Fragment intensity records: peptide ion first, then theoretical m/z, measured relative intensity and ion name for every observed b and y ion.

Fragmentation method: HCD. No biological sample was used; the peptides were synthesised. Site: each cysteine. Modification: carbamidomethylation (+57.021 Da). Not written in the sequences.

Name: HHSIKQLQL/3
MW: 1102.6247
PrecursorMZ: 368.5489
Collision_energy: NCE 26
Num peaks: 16
132.102 83 y(1)
138.066 7 b(2)²⁺
181.582 3 b(3)²⁺
238.124 3 b(4)²⁺
260.160 4 y(2)
275.125 80 b(2)
302.172 7 b(5)²⁺
362.157 33 b(3)
366.201 100 b(6)²⁺
422.743 78 b(7)²⁺
475.241 40 b(4)
486.772 14 b(8)²⁺
603.336 28 b(5)
629.398 9 y(5)
731.395 10 b(6)
844.479 2 b(7)

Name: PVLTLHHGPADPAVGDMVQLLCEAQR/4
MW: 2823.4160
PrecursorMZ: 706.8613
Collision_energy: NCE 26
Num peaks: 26
175.119 6 y(1)
197.128 3 b(2)
303.178 12 y(2)
332.148 3 y(5)²⁺
374.215 11 y(3)
388.690 10 y(6)²⁺
445.232 4 y(7)²⁺
503.257 18 y(4)
509.261 4 y(8)²⁺
526.607 4 b(16)³⁺
569.804 13 b(11)²⁺
603.310 10 b(18)³⁺
653.849 17 b(13)²⁺
663.288 66 y(5)
703.383 21 b(14)²⁺
776.372 61 y(6)
789.407 100 b(16)²⁺
854.927 76 b(17)²⁺
889.456 35 y(7)
904.462 35 b(18)²⁺
968.491 60 b(19)²⁺
1017.515 42 y(8)
1025.033 20 b(20)²⁺
1081.575 5 b(21)²⁺
1116.583 4 y(9)
1138.600 14 b(11)

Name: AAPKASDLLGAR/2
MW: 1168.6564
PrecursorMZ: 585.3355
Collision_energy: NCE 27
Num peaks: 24
143.081 1 b(2)
175.119 1 y(1)
240.134 1 b(3)
246.156 1 y(2)
303.178 1 y(3)
368.229 1 b(4)
416.262 1 y(4)
439.266 2 b(5)
462.761 1 b(10)²⁺
465.772 4 y(9)²⁺
514.298 100 y(10)²⁺
526.298 1 b(6)
529.346 4 y(5)
549.817 6 y(11)²⁺
641.325 2 b(7)
644.373 1 y(6)
731.405 6 y(7)
754.409 1 b(8)
802.442 14 y(8)
867.493 1 b(9)
924.515 1 b(10)
930.537 3 y(9)
995.552 1 b(11)
1027.589 3 y(10)

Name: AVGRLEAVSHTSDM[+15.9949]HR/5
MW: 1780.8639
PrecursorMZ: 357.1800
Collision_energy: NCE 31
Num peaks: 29
156.593 21 y(2)²⁺
171.113 24 b(2)
175.119 100 y(1)
228.134 1 b(3)
230.110 25 y(3)²⁺
287.624 2 y(4)²⁺
300.464 7 y(7)³⁺
312.178 60 y(2)
313.685 2 b(6)²⁺
329.475 7 y(8)³⁺
331.140 11 y(5)²⁺
362.498 2 y(9)³⁺
381.664 15 y(6)²⁺
384.235 1 b(4)
429.191 1 y(11)³⁺
442.253 4 b(9)²⁺
450.193 21 y(7)²⁺
459.213 16 y(3)
493.709 24 y(8)²⁺
510.783 7 b(10)²⁺
537.927 12 y(14)³⁺
543.243 4 y(9)²⁺
574.240 9 y(4)
578.762 6 y(10)²⁺
626.362 58 b(6)
661.272 26 y(5)
762.320 31 y(6)
899.379 2 y(7)
986.411 2 y(8)

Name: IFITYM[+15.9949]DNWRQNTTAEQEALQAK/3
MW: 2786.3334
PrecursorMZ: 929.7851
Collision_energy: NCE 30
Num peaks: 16
147.113 13 y(1)
261.160 100 b(2)
346.208 16 y(3)
459.293 15 y(4)
530.330 12 y(5)
659.372 9 y(6)
787.431 13 y(7)
794.408 17 y(14)²⁺
944.469 23 y(16)²⁺
987.511 11 y(9)
1001.982 21 y(17)²⁺
1075.500 33 y(18)²⁺
1157.032 29 y(19)²⁺
1207.556 77 y(20)²⁺
1264.098 47 y(21)²⁺
1337.632 14 y(22)²⁺

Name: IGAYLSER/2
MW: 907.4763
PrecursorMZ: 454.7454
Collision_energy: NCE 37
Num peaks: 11
171.113 46 b(2)
175.119 31 y(1)
242.150 10 b(3)
304.162 4 y(2)
334.174 1 y(5)²⁺
391.194 22 y(3)
405.213 3 b(4)
504.278 34 y(4)
667.341 27 y(5)
738.378 26 y(6)
795.400 100 y(7)

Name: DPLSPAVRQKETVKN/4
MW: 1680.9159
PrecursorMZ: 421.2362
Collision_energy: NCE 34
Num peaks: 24
133.061 47 y(1)
213.087 24 b(2)
231.140 1 y(4)²⁺
261.156 32 y(2)
326.171 6 b(3)
359.708 1 y(6)²⁺
360.224 8 y(3)
391.563 3 y(10)³⁺
413.203 4 b(4)
423.914 100 y(11)³⁺
441.574 4 b(12)³⁺
452.925 31 y(12)³⁺
461.272 11 y(4)
490.619 2 y(13)³⁺
501.788 4 y(8)²⁺
517.295 2 b(14)³⁺
522.970 1 y(14)³⁺
551.322 10 y(9)²⁺
586.841 26 y(10)²⁺
590.314 4 y(5)
635.367 35 y(11)²⁺
661.857 2 b(12)²⁺
678.883 13 y(12)²⁺
735.425 1 y(13)²⁺

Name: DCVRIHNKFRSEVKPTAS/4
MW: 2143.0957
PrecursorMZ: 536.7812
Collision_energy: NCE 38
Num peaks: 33
106.050 96 y(1)
177.087 65 y(2)
266.121 19 b(4)²⁺
276.065 68 b(2)
278.135 9 y(3)
375.133 5 b(3)
375.187 77 y(4)
391.192 39 b(6)²⁺
442.900 4 b(10)³⁺
448.214 29 b(7)²⁺
455.249 13 y(12)³⁺
487.767 11 y(9)²⁺
500.935 15 y(13)³⁺
512.261 21 b(8)²⁺
514.925 36 b(12)³⁺
531.234 100 b(4)
547.947 38 b(13)³⁺
561.301 28 y(10)²⁺
590.646 93 b(14)³⁺
622.997 18 b(15)³⁺
623.687 56 y(16)³⁺
625.349 29 y(11)²⁺
644.318 74 b(5)
663.846 7 b(10)²⁺
677.030 16 y(17)³⁺
682.370 34 y(12)²⁺
750.900 9 y(13)²⁺
771.883 93 b(12)²⁺
781.377 43 b(6)
821.418 86 b(13)²⁺
885.465 81 b(14)²⁺
895.420 9 b(7)
974.527 16 y(9)

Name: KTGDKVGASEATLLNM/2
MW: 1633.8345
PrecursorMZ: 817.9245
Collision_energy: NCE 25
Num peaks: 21
150.058 3 y(1)
264.101 46 y(2)
377.185 18 y(3)
402.198 8 b(4)
490.269 9 y(4)
530.293 5 b(5)
573.293 25 b(12)²⁺
591.317 4 y(5)
629.362 13 b(6)
629.836 76 b(13)²⁺
662.354 4 y(6)
686.378 100 b(14)²⁺
686.383 100 b(7)
743.399 67 b(15)²⁺
757.420 12 b(8)
844.452 5 b(9)
973.495 8 b(10)
1044.532 11 b(11)
1145.580 14 b(12)
1258.664 28 b(13)
1371.748 32 b(14)

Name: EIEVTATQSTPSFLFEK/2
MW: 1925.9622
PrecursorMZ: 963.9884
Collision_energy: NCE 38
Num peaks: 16
147.113 22 y(1)
243.134 71 b(2)
276.155 22 y(2)
372.177 62 b(3)
423.224 50 y(3)
528.274 6 y(9)²⁺
536.308 34 y(4)
592.303 15 y(10)²⁺
683.376 22 y(5)
770.408 5 y(6)
867.461 100 y(7)
968.509 21 y(8)
1055.541 21 y(9)
1284.647 15 y(11)
1355.684 5 y(12)
1456.732 11 y(13)

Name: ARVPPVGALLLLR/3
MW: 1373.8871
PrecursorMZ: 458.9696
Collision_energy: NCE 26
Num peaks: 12
175.119 33 y(1)
212.637 81 b(4)²⁺
261.163 44 b(5)²⁺
288.203 41 y(2)
327.214 44 b(3)
374.727 42 b(8)²⁺
401.287 70 y(3)
514.371 100 y(4)
627.455 37 y(5)
677.409 50 b(7)
748.446 86 b(8)
755.514 98 y(7)

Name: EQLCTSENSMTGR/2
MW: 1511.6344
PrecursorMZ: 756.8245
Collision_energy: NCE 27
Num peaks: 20
175.119 3 y(1)
232.140 15 y(2)
258.108 49 b(2)
333.188 19 y(3)
371.193 14 b(3)
464.229 11 y(4)
531.223 3 b(4)
551.261 14 y(5)
571.732 9 y(10)²⁺
628.274 7 y(11)²⁺
632.271 2 b(5)
665.304 27 y(6)
692.303 2 y(12)²⁺
719.303 1 b(6)
794.346 24 y(7)
881.378 70 y(8)
982.426 100 y(9)
1049.420 2 b(9)
1142.457 93 y(10)
1255.541 66 y(11)